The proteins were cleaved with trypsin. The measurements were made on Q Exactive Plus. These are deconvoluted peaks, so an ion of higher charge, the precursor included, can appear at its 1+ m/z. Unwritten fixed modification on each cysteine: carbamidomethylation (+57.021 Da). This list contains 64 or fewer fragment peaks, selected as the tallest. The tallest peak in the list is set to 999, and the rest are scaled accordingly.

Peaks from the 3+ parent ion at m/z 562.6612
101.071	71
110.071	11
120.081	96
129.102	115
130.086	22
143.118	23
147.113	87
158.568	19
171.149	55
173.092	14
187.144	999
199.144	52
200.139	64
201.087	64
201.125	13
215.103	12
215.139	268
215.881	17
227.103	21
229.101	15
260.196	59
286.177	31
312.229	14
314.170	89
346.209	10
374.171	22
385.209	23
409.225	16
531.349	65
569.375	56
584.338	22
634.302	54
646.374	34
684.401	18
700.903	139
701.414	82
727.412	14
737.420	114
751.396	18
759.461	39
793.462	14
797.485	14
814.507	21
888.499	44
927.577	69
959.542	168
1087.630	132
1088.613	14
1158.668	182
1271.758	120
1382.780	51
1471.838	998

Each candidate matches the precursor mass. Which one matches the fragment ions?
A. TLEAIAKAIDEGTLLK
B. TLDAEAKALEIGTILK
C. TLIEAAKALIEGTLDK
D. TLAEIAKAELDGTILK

Candidate D, TLAEIAKAELDGTILK.

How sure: 99%
Fragment matches: 147.11 is y1, 260.20 is y2, 187.14 is y3(2+), 531.35 is y5, 646.37 is y6, 759.46 is y7, 888.50 is y8, 959.54 is y9, 1087.63 is y10, 1158.67 is y11, 1271.76 is y12, 700.90 is y13(2+), 1471.84 is y14, 215.14 is b2, 286.18 is b3, 129.10 is y1-H2O, 130.09 is y1-NH3, 1382.78 is y13-H2O, 727.41 is y14-H2O(2+), 173.09 is int. AE-CO, 200.14 is int. AK, 201.09 is int. AE, 314.17 is int. LAE, 385.21 is int. AEIA